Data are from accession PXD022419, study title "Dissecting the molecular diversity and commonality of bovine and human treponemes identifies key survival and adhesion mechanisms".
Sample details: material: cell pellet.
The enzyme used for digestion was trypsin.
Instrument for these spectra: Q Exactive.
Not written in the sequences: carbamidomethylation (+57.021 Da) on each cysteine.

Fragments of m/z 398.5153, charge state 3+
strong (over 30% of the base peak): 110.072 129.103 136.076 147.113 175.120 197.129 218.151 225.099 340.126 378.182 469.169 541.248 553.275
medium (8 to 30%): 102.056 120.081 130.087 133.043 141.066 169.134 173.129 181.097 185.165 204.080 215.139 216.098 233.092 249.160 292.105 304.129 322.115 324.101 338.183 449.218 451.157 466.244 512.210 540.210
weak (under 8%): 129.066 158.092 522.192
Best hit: HSDEALYCAK (prob. 99%)
Modifications: only the fixed ones | Molecular formula: C50H76N14O18S | Source protein: diguanylate cyclase (HMPREF9195_00689, A0AA87TFB2)
Interpreted peaks: {"147.113": "y1", "218.151": "y2", "378.182": "y3", "541.248": "y4", "225.099": "b2", "340.126": "b3", "469.169": "b4", "540.210": "b5", "129.103": "y1-H2O", "130.087": "y1-NH3", "322.115": "b3-H2O", "451.157": "b4-H2O", "522.192": "b5-H2O", "512.210": "a5", "324.101": "internal-YC", "102.056": "Imm-E", "110.072": "Imm-H", "133.043": "Imm-C(cam)", "136.076": "Imm-Y"}